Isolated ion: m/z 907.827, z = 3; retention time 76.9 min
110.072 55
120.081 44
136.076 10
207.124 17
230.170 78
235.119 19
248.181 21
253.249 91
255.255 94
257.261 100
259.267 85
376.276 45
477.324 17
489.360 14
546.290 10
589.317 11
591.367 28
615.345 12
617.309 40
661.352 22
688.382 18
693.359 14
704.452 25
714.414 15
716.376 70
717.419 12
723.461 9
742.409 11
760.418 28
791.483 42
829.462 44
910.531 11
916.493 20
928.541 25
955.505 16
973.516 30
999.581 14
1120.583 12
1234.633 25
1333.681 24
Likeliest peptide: (+229.16)-EGNSVLSGFNVEFLAHSLNTK(+229.16) [high]
Matched intensity: 52%; Backbone bonds with an ion: 14 of 20; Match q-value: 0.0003; Order not fixed by the main ion series: E1-S4, V11-L14
Peak identities: 376.276 y1, 477.324 y2, 591.367 y3, 704.452 y4, 791.483 y5, 928.541 y6, 999.581 y7, 617.309 b4, 716.376 b5, 829.462 b6, 916.493 b7, 973.516 b8, 1120.583 b9, 1234.633 b10, 910.531 y6-18, 955.505 b8-18, 589.317 a4, 688.382 a5, 110.072 imm(H), 120.081 imm(F), 230.170 intact tag

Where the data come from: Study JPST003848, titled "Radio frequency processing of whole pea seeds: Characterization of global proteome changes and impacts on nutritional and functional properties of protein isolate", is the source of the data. The sample analysed here came from Lathyrus oleraceus subsp. oleraceus. Experimental condition: material: seed protein isolate. Cleavage enzyme: trypsin. Instrument = Q Exactive.